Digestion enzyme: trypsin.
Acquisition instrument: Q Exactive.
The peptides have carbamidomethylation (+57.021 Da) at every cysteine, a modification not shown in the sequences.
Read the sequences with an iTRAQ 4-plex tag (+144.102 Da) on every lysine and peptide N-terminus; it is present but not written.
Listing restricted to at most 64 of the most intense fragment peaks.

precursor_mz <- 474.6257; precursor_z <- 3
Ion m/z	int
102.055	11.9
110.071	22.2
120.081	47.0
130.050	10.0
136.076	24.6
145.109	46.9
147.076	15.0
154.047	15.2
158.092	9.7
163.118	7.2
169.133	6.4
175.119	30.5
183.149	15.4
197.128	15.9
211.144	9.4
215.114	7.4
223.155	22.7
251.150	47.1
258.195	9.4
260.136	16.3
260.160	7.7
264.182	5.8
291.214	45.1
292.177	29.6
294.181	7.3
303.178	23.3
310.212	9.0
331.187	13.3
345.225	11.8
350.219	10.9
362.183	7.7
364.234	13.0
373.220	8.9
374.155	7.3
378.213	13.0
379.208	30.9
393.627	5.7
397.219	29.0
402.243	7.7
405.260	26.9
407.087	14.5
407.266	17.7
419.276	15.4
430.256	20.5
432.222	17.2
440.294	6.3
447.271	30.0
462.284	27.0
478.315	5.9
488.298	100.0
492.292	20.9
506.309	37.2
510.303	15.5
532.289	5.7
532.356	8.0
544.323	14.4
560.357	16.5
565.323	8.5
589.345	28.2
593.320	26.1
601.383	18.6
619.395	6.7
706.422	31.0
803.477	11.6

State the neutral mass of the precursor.
By the relation M = (m/z − 1.00728) × 3, M is 1420.855 Da.

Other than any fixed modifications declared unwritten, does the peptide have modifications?
No.

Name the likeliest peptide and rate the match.
  IFTLPSVTAGK (near certain, 99%)

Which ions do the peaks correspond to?
y1	291.214
y3	419.276
y6	706.422
y7²⁺	402.243
b1	258.195
b2	405.260
b3	506.309
b4	619.395
b6	803.477
b3-H2O	488.298
b4-H2O	601.383
a3	478.315
immonium F	120.081
cleaved tag	145.109

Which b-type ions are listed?
b1, b2, b3, b4 and b6.

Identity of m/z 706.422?
Peak m/z 706.422 -> y6: the last 6 residues (SVTAGK), charge 1+.

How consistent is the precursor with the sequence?
That is an error of +1.4 ppm, since the calculated m/z is 474.6251.